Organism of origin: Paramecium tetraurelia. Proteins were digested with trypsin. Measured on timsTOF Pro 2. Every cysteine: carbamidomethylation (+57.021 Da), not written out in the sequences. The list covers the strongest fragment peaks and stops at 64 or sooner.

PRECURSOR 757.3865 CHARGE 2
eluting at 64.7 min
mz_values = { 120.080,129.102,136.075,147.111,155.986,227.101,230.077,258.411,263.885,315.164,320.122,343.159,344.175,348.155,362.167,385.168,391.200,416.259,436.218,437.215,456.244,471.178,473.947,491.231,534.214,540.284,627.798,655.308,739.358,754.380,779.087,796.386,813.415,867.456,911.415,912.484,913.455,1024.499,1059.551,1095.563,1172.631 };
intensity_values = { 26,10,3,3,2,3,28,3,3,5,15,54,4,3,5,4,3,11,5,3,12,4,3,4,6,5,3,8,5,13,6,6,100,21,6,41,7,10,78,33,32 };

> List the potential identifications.
GDFVDILVDGAQHK
How sure: 99%

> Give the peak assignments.
ion	m/z
y1	147.111
y5	540.284
y6	655.308
y7	754.380
y8	867.456
y10	1095.563
b3	320.122
b5	534.214
y1-H2O	129.102
internal VDGA	343.159
internal DFV	362.167
F immonium	120.080

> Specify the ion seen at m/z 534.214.
m/z 534.214 represents b5, namely the first 5 residues (GDFVD), charge 1+.

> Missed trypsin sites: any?
No site was missed.

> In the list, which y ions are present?
y1, y5, y6, y7, y8 and y10.